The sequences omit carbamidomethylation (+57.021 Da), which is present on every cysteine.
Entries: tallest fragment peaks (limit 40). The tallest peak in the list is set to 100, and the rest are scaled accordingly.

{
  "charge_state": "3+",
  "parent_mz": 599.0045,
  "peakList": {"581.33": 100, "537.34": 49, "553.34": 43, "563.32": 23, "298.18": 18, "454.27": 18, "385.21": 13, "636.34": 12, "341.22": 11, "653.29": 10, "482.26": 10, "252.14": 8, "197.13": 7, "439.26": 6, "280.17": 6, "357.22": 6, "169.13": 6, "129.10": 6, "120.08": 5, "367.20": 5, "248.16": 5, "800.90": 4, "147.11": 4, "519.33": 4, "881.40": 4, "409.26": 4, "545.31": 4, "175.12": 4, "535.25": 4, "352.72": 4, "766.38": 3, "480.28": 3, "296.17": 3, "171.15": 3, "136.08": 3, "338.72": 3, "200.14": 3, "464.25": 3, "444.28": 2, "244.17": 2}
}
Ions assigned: none
Potential peptides: not identified
Observed mass: 1793.992 Da

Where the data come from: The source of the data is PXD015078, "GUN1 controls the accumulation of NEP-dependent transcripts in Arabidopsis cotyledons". Sample organism: Arabidopsis thaliana. The sample: strain: Col-0; genotype: wild type; material: seedlings (cotyledons); treatment: lincomycin; time: 6 days after sowing; extract: soluble protein fraction. The sample was digested using trypsin. The spectra were recorded on Q Exactive.